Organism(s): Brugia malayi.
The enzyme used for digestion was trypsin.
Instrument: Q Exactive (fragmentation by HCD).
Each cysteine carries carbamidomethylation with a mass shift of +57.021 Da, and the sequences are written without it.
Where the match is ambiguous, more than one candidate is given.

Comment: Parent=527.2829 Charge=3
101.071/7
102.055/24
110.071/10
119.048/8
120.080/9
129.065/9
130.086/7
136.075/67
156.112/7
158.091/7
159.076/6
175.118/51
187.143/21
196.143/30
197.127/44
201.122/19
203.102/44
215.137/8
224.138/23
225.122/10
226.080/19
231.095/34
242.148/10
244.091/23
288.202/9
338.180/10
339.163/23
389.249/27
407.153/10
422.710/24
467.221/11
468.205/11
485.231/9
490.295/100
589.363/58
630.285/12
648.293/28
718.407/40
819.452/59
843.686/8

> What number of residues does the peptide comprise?
13 residues.

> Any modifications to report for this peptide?
No, nothing to report.

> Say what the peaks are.
101.07 -> a1 | 102.06 -> imm(E) | 136.08 -> imm(Y) | 158.09 -> y1-NH3 | 175.12 -> y1 | 187.14 -> int(IT-CO) | 197.13 -> int(IT-H2O) | 201.12 -> int(VT) | 203.10 -> int(TT) | 215.14 -> int(IT) | 224.14 -> b2-H2O | 225.12 -> b2-NH3 | 226.08 -> int(NE-H2O) | 231.10 -> int(TE) | 242.15 -> b2 | 244.09 -> int(NE) | 288.20 -> y2 | 338.18 -> b3-H2O | 339.16 -> b3-NH3 | 389.25 -> y3 | 407.15 -> int(NEY) | 467.22 -> b4-H2O | 468.21 -> b4-NH3 | 485.23 -> b4 | 490.30 -> y4 | 589.36 -> y5 | 630.29 -> b5-H2O | 648.29 -> b5 | 718.41 -> y6 | 819.45 -> y7

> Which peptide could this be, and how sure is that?
QINEYITEVTTIR
Chance of being right: 99%